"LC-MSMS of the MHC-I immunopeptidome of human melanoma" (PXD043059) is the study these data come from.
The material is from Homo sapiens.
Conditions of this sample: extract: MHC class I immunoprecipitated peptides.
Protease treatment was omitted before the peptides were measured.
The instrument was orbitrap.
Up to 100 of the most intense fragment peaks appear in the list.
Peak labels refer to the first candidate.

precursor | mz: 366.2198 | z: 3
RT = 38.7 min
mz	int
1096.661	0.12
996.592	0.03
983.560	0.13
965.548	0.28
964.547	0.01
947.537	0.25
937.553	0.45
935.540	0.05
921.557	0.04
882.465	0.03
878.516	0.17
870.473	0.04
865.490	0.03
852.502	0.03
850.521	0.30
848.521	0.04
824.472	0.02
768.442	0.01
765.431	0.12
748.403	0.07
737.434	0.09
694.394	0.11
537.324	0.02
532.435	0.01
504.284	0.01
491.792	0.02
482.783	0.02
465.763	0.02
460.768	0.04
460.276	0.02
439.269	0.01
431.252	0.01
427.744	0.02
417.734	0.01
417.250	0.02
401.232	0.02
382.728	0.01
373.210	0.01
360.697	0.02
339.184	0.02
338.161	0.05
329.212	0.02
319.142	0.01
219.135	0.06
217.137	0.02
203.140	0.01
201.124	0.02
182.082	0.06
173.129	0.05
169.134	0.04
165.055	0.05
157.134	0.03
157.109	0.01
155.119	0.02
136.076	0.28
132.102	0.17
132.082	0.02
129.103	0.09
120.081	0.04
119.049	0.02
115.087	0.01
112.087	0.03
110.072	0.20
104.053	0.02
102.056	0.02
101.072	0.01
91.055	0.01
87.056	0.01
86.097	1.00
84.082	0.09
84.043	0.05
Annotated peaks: 132.102 y1 +I | 219.135 y2 +S | 983.560 y8 | 401.232 b3 +LMR | 694.394 b5 +HR | 765.431 b6 +A | 878.516 b7 +L | 965.548 b8 +S | 201.124 y2-H2O | 339.184 b5-NH3++ | 748.403 b6-NH3 | 431.252 b7-NH3++ | 947.537 b8-H2O | 217.137 a2 | 737.434 a6 | 850.521 a7 | 937.553 a8 | 86.097 immonium L/I | 104.053 immonium M | 110.072 immonium H | 112.087 immonium R-NH3
Proposed sequence: LMRHRALSI
Confidence: 99%
Modifications: none
Molecular formula: C47H85N17O11S
Mass error: +3.7 ppm
Matched intensity: 67%